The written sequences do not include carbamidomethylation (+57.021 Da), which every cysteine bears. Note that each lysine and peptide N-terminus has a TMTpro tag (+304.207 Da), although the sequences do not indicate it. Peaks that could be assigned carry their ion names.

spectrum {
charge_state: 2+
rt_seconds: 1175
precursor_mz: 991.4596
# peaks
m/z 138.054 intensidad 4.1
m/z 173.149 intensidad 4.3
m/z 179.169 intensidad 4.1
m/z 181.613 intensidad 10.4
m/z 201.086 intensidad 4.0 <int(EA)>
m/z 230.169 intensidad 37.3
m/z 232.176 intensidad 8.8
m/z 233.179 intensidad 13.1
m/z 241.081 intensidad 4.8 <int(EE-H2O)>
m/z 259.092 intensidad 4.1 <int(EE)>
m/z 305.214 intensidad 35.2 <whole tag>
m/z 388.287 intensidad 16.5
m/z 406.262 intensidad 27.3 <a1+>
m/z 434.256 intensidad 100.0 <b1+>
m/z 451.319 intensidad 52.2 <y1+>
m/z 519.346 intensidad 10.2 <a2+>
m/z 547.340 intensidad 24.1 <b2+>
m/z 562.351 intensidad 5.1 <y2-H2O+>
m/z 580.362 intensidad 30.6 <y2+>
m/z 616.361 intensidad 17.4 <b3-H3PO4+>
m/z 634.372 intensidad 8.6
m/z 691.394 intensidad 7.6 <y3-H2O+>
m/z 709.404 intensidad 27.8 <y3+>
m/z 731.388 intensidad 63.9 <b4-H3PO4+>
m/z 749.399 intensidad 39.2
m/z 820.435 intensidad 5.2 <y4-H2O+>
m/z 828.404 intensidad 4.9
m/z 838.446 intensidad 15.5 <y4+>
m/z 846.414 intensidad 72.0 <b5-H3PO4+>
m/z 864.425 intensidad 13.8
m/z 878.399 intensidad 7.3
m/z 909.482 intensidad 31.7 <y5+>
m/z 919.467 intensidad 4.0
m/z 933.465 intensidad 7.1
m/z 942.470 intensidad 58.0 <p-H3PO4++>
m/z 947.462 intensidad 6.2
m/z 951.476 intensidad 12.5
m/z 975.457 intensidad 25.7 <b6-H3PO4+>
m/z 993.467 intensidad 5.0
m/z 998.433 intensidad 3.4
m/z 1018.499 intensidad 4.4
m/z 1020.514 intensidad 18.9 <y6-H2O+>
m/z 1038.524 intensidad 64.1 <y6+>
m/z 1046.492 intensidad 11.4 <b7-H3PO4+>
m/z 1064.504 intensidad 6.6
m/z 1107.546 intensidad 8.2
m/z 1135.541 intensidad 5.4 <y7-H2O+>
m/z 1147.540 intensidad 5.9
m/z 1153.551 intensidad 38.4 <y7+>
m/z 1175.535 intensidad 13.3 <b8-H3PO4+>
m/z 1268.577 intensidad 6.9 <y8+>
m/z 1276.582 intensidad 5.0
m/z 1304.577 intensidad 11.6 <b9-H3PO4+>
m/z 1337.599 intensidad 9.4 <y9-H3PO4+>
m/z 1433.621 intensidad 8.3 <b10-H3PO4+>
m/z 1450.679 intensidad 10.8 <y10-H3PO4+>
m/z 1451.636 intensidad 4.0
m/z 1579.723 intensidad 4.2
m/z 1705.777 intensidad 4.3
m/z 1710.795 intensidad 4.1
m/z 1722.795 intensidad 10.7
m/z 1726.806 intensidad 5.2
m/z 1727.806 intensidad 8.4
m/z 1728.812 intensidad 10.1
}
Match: EIS[Phospho]DDEAEEEK
Estimated confidence: confident, 99%
Mods: phosphorylation on S3
Elemental formula: C67[13C]14H131N14[15N]4O36P
Calculated mass: 1980.9062 Da
Mass error: -0.8 ppm
Share of listed intensity explained: 74%
Stretches of unproven order: none

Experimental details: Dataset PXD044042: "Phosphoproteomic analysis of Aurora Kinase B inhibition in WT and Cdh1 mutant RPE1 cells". Origin (species): Homo sapiens. Experimental condition: strain: RPE1; material: cells; tmt mix: wild type and Cdh1 mutant, barasertib and untreated. Digestion of the proteins employed trypsin. Fragment spectra were generated by HCD and measured on Orbitrap Eclipse.